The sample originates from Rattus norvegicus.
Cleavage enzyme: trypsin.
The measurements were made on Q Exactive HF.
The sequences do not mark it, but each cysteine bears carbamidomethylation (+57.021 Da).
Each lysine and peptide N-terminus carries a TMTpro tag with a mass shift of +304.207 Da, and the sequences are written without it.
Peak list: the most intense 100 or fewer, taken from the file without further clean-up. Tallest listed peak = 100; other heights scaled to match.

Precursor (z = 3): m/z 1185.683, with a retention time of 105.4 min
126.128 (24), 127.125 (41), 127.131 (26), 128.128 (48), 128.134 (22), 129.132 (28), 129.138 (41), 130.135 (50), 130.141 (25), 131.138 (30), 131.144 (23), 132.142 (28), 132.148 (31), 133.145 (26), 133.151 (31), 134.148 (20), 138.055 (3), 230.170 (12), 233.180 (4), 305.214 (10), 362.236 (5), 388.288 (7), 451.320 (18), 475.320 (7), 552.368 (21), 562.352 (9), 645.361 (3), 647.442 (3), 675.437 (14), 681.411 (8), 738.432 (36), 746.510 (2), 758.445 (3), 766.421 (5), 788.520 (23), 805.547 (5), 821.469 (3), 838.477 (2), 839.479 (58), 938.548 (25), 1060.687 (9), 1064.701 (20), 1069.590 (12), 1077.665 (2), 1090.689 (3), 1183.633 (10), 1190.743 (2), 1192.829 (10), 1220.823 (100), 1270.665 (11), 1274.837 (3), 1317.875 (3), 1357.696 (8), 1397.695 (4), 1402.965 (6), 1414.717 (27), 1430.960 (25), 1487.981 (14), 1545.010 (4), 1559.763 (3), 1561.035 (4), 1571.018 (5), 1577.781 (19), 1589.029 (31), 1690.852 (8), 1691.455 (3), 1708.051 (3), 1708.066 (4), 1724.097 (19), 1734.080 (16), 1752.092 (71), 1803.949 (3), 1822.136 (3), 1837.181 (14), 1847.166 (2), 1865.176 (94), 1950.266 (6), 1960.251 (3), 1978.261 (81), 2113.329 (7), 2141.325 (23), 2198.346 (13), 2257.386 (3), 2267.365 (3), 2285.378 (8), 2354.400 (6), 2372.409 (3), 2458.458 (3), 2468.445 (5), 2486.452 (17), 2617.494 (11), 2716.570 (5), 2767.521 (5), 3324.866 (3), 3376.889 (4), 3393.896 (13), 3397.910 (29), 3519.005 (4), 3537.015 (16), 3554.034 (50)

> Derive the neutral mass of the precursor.
3554.027 Da, which is the difference m/z − 1.00728 multiplied by 3.

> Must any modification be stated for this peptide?
No reportable modification.

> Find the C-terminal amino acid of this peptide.
Lysine, written K.

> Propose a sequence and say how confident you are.
GLSLLKPLGTYILYGSSNMVTGETK (confidence 0.99)

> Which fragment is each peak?
126.128 [reporter], 127.125 [reporter], 127.131 [reporter], 128.128 [reporter], 128.134 [reporter], 129.132 [reporter], 129.138 [reporter], 130.135 [reporter], 130.141 [reporter], 131.138 [reporter], 131.144 [reporter], 132.142 [reporter], 132.148 [reporter], 133.145 [reporter], 133.151 [reporter], 134.148 [reporter], 305.214 [tag ion], 362.236 [b1], 451.320 [y1], 475.320 [b2], 552.368 [y2], 562.352 [b3], 645.361 [internal PLGTYI], 647.442 [a4], 675.437 [b4], 681.411 [y3], 738.432 [y4], 746.510 [internal SLLK], 788.520 [b5], 821.469 [y5-18], 839.479 [y5], 938.548 [y6], 1069.590 [y7], 1183.633 [y8], 1192.829 [a6], 1220.823 [b6], 1270.665 [y9], 1317.875 [b7], 1357.696 [y10], 1397.695 [y11-17], 1402.965 [a8], 1414.717 [y11], 1430.960 [b8], 1487.981 [b9], 1559.763 [y12-18], 1561.035 [a10], 1571.018 [b10-18], 1577.781 [y12], 1589.029 [b10], 1690.852 [y13], 1724.097 [a11], 1734.080 [b11-18], 1752.092 [b11], 1803.949 [y14], 1837.181 [a12], 1847.166 [b12-18], 1865.176 [b12], 1950.266 [a13], 1960.251 [b13-18], 1978.261 [b13], 2113.329 [a14], 2141.325 [b14], 2198.346 [b15], 2257.386 [a16], 2267.365 [b16-18], 2285.378 [b16], 2354.400 [b17-18], 2372.409 [b17], 2458.458 [a18], 2468.445 [b18-18], 2486.452 [b18], 2617.494 [b19], 2716.570 [b20], 2767.521 [y20]

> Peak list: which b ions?
b1, b2, b3, b4, b5, b6, b7, b8, b9, b10, b11, b12, b13, b14, b15, b16, b17, b18, b19 and b20.

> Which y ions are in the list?
y1, y2, y3, y4, y5, y6, y7, y8, y9, y10, y11, y12, y13, y14 and y20.